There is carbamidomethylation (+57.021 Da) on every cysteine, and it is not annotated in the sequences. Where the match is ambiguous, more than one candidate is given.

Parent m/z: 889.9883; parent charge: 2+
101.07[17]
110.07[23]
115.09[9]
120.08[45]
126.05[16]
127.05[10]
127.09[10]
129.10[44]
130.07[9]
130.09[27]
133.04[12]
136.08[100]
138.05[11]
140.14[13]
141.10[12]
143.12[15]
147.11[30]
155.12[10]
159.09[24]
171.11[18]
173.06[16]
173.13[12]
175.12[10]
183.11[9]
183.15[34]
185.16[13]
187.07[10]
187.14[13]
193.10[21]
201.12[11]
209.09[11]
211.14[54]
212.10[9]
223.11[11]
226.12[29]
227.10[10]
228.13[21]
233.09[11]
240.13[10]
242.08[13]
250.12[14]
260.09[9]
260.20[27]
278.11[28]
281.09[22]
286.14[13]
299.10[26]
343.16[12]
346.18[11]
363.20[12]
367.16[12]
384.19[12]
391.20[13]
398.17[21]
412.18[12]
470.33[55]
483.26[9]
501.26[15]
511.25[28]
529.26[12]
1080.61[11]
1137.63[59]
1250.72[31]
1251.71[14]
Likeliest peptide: IGDGSVIGGYLNYPLIK (very strong, 99%)
PTMs: none
Monoisotopic mass: 1777.9614 Da
Precursor error: +0.3 ppm
Bonds covered: 9 of 16
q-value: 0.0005
Protein match: Fibronectin type III domain containing protein (Bm4801, A0A4E9F3V9)
Taxon: Brugia malayi
Fragment assignments: y1 (147.11), y2 (260.20), y4 (470.33), y9 (1080.61), y10 (1137.63), y11 (1250.72), b2 (171.11), b3 (286.14), b4 (343.16), b6 (529.26), y1-H2O (129.10), y1-NH3 (130.09), b5-H2O (412.18), b6-H2O (511.25), a2 (143.12), a6 (501.26), internal IGG (228.13), internal DGS-H2O (242.08), internal DGS (260.09), internal GGY (278.11), internal YLN (391.20), immonium Y (136.08)

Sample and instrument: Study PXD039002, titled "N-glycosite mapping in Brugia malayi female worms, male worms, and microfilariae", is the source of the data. Derived from Brugia malayi. Sample details: material: microfilariae; time: microfilariae; treatment: PNGase F deglycosylation in 18O water; extract: total tryptic peptides (no enrichment). The proteins were cleaved with trypsin. These are HCD spectra acquired on Q Exactive.